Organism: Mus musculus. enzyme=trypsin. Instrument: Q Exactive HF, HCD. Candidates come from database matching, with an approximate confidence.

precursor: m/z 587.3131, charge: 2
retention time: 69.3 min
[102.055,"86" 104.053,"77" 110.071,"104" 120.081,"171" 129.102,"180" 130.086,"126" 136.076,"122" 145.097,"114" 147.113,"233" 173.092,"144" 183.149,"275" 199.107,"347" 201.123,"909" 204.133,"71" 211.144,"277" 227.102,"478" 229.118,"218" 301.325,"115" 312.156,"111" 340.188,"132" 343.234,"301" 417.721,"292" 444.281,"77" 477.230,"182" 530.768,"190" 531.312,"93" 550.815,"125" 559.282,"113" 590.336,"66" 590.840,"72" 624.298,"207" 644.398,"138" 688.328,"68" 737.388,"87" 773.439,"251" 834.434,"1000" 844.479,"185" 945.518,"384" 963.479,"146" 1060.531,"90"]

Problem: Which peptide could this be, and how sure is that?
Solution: LPEPLFTNDK (confidence 99%)

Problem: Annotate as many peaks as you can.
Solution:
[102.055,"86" [imm(E)] 104.053,"77" [?] 110.071,"104" [?] 120.081,"171" [imm(F)] 129.102,"180" [y1-H2O] 130.086,"126" [y1-NH3] 136.076,"122" [?] 145.097,"114" [?] 147.113,"233" [y1] 173.092,"144" [?] 183.149,"275" [a2] 199.107,"347" [internal-PE-CO] 201.123,"909" [?] 204.133,"71" [?] 211.144,"277" [b2] 227.102,"478" [internal-PE] 229.118,"218" [?] 301.325,"115" [?] 312.156,"111" [?] 340.188,"132" [b3] 343.234,"301" [?] 417.721,"292" [y7++] 444.281,"77" [?] 477.230,"182" [y4] 530.768,"190" [y9++] 531.312,"93" [?] 550.815,"125" [?] 559.282,"113" [?] 590.336,"66" [?] 590.840,"72" [?] 624.298,"207" [y5] 644.398,"138" [?] 688.328,"68" [internal-PLFTND] 737.388,"87" [y6] 773.439,"251" [?] 834.434,"1000" [y7] 844.479,"185" [?] 945.518,"384" [?] 963.479,"146" [y8] 1060.531,"90" [y9]]

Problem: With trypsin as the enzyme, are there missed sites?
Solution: No, none.

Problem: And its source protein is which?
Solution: Rho GTPase-activating protein 21 (Arhgap21, Q6DFV3), residues 1224 to 1233.